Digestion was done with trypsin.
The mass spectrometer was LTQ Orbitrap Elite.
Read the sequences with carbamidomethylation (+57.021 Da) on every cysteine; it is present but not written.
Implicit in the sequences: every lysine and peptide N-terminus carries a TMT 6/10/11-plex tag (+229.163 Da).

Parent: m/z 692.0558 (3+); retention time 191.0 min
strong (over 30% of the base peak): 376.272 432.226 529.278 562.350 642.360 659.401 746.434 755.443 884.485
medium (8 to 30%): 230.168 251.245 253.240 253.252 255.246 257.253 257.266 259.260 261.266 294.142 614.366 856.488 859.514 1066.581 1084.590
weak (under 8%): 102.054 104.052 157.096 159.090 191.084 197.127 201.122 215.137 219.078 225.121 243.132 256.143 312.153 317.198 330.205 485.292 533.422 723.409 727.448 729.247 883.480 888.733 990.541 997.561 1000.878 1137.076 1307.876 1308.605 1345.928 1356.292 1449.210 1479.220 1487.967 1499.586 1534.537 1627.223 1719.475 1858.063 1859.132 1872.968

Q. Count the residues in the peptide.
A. A total of 14 residues.

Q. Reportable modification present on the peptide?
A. No, none to report.

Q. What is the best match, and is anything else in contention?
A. SDPLLEISMISPWK 99%

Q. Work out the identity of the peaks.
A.
mz,ion
642.36,b4+
884.49,b6+
432.23,b2+
659.40,y3+
755.44,b5+
746.43,y4+
376.27,y1+
562.35,y2+
529.28,b3+
230.17,intact tag
1066.58,b8-H2O+
614.37,a4+
1084.59,b8+
859.51,y5+
856.49,a6+
102.05,imm(E)
243.13,internal LE
997.56,b7+
215.14,internal LE-CO
201.12,internal IS
727.45,a5+
159.09,imm(W)
219.08,internal SM
104.05,imm(M)
330.21,y3++
225.12,internal LE-H2O
191.08,internal SM-CO
317.20,b1+